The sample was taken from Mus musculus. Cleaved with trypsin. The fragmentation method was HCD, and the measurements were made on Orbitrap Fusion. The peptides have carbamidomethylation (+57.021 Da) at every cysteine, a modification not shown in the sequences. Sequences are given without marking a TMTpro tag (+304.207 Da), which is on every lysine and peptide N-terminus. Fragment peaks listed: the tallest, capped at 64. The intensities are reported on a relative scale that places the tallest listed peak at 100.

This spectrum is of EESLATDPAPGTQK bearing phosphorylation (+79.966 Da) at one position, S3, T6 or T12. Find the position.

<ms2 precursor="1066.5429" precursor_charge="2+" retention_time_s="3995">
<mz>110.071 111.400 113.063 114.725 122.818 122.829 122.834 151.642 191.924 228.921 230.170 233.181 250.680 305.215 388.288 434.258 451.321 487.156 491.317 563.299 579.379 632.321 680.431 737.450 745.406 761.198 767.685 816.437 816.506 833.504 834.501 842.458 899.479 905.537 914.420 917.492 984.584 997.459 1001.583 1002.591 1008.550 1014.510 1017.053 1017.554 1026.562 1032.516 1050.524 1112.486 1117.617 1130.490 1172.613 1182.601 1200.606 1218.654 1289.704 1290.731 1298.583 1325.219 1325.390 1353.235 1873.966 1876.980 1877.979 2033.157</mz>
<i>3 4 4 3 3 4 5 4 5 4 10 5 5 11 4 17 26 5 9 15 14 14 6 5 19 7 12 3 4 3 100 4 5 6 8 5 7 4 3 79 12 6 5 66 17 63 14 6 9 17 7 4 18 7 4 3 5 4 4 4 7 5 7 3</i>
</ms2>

EES[Phospho]LATDPAPGTQK, modified at S3. A modification at S3 accounts for b5 at 914.420 and y10 at 1289.704, whereas one at T6 does not. y5 at 834.501, y7 at 1002.591 and b7 at 1130.490 can be explained by S3 but not by T12.

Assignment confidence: 0.99
Peak annotations:
y5 834.501
y7 1002.591
prec-H3PO4++ 1017.554
b7-H3PO4 1032.516
y1 451.321
b4-H3PO4 745.406
b9-H3PO4 1200.606
b1 434.258
b7 1130.490
b2 563.299
b3-H3PO4 632.321
y2 579.379
tag ion 305.215
y8 1117.617
b5 914.420
y7-H2O 984.584
y3 680.431
y6 905.537
b7-H2O 1112.486
b6-H3PO4 917.492
y4 737.450
b9 1298.583
b6-H2O 997.459
y10 1289.704
b5-H3PO4 816.437